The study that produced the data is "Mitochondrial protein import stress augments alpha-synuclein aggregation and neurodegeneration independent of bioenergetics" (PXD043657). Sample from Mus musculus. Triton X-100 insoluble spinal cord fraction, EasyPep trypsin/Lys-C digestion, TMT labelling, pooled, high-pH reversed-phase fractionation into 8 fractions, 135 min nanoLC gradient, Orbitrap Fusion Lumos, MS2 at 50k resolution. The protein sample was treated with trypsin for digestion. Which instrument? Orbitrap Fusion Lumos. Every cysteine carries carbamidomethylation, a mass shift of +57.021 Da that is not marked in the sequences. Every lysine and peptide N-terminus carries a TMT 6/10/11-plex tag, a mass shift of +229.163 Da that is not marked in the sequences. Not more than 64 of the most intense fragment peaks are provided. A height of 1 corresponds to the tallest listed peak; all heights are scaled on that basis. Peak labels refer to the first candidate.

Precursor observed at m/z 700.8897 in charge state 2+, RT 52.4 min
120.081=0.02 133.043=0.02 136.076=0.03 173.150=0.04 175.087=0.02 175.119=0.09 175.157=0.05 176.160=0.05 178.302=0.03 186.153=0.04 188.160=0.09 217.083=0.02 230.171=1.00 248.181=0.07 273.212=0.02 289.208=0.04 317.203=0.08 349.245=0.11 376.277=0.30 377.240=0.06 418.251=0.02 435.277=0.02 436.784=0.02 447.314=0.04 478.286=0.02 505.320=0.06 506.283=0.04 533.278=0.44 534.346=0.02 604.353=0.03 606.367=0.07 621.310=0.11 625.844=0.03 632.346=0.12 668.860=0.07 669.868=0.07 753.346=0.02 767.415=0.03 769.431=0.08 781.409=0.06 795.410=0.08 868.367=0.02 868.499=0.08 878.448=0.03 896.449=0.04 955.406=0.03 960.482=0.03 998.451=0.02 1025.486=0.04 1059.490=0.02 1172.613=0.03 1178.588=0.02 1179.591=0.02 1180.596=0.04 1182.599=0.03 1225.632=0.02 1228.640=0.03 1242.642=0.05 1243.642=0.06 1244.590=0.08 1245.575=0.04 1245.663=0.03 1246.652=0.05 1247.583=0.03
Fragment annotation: 230.171 (cleaved tag) | 533.278 (b3) | 376.277 (y1) | 632.346 (b4) | 769.431 (y4) | 795.410 (b5) | 317.203 (b1) | 868.499 (y5) | 606.367 (y3) | 505.320 (y2) | 289.208 (a1) | 136.076 (Imm-Y) | 767.415 (a5) | 604.353 (a4) | 878.448 (b6-H2O) | 418.251 (b2)
Peptide: STDVYTEK [0.99]
Chemical formula: C56[13C]8H103N11[15N]2O21
Calculated mass: 1399.7601 Da
Explained intensity: 56%
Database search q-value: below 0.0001
Neutral mass: 1399.765 Da
Residues whose order the peaks leave open: none